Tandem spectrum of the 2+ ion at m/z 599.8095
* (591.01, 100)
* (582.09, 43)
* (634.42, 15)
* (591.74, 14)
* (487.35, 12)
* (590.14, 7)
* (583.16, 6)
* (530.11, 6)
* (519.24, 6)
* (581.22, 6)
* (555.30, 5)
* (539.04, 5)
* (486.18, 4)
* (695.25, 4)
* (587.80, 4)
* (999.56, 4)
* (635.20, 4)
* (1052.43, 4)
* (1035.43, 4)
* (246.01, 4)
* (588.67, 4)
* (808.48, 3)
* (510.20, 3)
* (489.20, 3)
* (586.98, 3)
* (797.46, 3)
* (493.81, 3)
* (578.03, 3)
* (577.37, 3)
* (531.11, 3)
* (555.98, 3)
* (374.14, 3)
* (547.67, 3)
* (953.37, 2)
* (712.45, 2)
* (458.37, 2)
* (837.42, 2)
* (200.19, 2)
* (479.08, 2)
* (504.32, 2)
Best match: QADSYFIQVK
How sure: high, 99%
Lower-ranked matches: none close
Modifications: none
Molecular formula: C55H83N13O17
Matched intensity: 53%
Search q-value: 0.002
Source protein: Peptidase A1 domain-containing protein (KP509_15G063700, A0A8T2T5H7)
Protein's organism: Ceratopteris richardii
Observed mass: 1197.604 Da
Order not shown by the fragments: Q1-A2, D3-S4, I7-Q8, V9-K10
Annotated peaks:
* (591.01, 100) = precursor-H2O++
* (582.09, 43) = ?
* (634.42, 15) = y5+
* (591.74, 14) = precursor-NH3++
* (487.35, 12) = y4+
* (590.14, 7) = ?
* (583.16, 6) = ?
* (530.11, 6) = ?
* (519.24, 6) = ?
* (581.22, 6) = ?
* (555.30, 5) = ?
* (539.04, 5) = ?
* (486.18, 4) = ?
* (695.25, 4) = b6-NH3+
* (587.80, 4) = ?
* (999.56, 4) = y8+
* (635.20, 4) = ?
* (1052.43, 4) = ?
* (1035.43, 4) = b9-NH3+
* (246.01, 4) = ?
* (588.67, 4) = ?
* (808.48, 3) = ?
* (510.20, 3) = ?
* (489.20, 3) = ?
* (586.98, 3) = ?
* (797.46, 3) = y6+
* (493.81, 3) = ?
* (578.03, 3) = ?
* (577.37, 3) = ?
* (531.11, 3) = ?
* (555.98, 3) = ?
* (374.14, 3) = ?
* (547.67, 3) = ?
* (953.37, 2) = b8+
* (712.45, 2) = b6+
* (458.37, 2) = ?
* (837.42, 2) = ?
* (200.19, 2) = b2+
* (479.08, 2) = ?
* (504.32, 2) = ?

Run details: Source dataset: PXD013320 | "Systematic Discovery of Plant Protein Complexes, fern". Sampled organism(s): Ceratopteris richardii. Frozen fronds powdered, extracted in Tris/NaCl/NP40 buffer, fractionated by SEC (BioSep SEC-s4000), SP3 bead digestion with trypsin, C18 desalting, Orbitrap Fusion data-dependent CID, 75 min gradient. Digested with trypsin. Measured on Orbitrap Fusion. Fragment masses are of low resolution, good to about 0.5 m/z.